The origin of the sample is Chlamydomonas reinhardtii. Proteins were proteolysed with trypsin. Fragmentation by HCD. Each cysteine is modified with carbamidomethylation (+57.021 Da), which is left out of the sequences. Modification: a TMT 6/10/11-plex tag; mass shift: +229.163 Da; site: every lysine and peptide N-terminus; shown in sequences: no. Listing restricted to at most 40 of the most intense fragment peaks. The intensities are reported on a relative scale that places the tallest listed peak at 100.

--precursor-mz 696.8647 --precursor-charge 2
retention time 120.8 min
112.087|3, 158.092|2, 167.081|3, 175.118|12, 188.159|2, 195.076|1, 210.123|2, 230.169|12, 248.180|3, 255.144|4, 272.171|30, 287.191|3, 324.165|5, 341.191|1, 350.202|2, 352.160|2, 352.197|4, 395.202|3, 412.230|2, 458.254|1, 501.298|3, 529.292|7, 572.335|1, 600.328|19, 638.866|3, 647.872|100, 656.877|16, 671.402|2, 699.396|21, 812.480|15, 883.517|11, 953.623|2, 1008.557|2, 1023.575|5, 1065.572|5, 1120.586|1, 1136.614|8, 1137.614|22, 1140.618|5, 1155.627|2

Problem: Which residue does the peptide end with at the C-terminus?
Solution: That is arginine (R).

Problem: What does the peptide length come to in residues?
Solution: 13 residues long.

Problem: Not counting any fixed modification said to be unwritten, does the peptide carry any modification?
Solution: Yes, modified as follows: phosphorylation on S11.

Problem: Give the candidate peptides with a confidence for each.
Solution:
* GGGGAAVLAAS[Phospho]PR | 99%

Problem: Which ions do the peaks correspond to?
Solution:
ion	m/z
imm R-NH3	112.09
y1-NH3	158.09
y1	175.12
whole tag	230.17
y2-NH3	255.14
y2	272.17
b1	287.19
y3-H3PO4	341.19
y4-H3PO4	412.23
b4	458.25
a5	501.30
b5	529.29
a6	572.34
b6	600.33
prec-H3PO4++	647.87
a7	671.40
b7	699.40
b8	812.48
b9	883.52
y12-H3PO4	1008.56
b11-H3PO4	1023.58